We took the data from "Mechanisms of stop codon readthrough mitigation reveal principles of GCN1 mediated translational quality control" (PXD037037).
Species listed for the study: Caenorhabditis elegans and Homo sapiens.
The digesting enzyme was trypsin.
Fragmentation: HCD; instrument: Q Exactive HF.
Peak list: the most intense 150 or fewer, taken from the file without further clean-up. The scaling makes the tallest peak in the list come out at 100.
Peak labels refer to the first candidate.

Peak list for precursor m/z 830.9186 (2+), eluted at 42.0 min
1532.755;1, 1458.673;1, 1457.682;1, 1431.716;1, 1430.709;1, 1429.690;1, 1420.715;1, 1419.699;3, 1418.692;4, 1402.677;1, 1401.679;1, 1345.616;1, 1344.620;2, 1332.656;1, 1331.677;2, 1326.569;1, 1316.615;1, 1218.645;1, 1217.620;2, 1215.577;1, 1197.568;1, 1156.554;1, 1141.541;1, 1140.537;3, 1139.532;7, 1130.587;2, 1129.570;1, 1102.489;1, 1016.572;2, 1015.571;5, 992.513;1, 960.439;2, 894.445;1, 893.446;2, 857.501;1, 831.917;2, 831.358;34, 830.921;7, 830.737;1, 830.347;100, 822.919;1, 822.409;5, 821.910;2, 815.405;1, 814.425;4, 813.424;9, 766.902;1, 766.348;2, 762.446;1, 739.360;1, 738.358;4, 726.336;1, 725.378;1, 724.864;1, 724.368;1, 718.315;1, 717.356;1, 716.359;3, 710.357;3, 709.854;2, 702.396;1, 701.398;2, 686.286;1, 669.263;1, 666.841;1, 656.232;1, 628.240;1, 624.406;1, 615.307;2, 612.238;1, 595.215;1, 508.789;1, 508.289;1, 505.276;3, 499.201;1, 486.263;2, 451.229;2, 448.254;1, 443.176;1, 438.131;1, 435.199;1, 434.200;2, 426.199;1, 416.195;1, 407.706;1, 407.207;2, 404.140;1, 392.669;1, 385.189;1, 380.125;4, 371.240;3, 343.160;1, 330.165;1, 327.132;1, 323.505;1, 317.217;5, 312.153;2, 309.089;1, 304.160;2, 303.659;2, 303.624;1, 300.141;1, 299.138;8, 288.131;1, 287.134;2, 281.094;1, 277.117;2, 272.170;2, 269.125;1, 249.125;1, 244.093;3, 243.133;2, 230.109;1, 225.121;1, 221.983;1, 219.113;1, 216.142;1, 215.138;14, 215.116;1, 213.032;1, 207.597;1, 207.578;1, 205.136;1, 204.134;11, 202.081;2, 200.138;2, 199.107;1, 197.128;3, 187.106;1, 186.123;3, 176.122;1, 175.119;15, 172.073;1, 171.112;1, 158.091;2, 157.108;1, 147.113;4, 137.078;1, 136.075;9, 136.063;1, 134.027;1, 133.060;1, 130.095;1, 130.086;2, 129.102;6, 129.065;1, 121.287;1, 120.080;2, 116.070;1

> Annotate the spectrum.
215.138	a2
204.134	y2
830.921	precursor^2+
1139.532	b11-17
129.102	y1-18
822.409	precursor-17^2+
1015.571	y10
317.217	y3
1418.692	y14
147.113	y1
1140.537	b11-17 iso1
1419.699	y14 iso1
505.276	y5
186.123	y2-18
710.357	y14^2+ iso1
243.133	b2
701.398	y7
709.854	y14^2+
130.086	y1-17
821.910	precursor-18^2+
1217.620	y12
1344.620	b13
312.153	b3-18
1016.572	y10 iso1
1331.677	y13
1130.587	y11
960.439	b9
1316.615	a13
1156.554	b11
1141.541	b11-17 iso2
1401.679	y14-17
1457.682	b14
1345.616	b13 iso1
225.121	b2-18
404.140	int SNSD
187.106	y2-17
205.136	y2 iso1
1458.673	b14 iso1
702.396	y7 iso1
448.254	y4
1420.715	y14 iso2
508.289	y10^2+
330.165	b3
1402.677	y14-17 iso1
216.142	a2 iso1
508.789	y10^2+ iso1
857.501	y8
426.199	b4-18
385.189	int PVGM

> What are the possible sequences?
EISNSDGTRPVGMLGK
Estimated probability: 0.99

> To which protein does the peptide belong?
Pre-mRNA-splicing factor RBM22 (RBM22, Q9NW64, Homo sapiens), residues 124 to 139.

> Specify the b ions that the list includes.
b2, b3, b9, b11, b13 and b14.

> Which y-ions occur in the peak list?
y1, y2, y3, y4, y5, y7, y8, y10, y11, y12, y13 and y14.

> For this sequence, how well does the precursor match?
With a calculated m/z of 830.9198, the error comes to -1.4 ppm.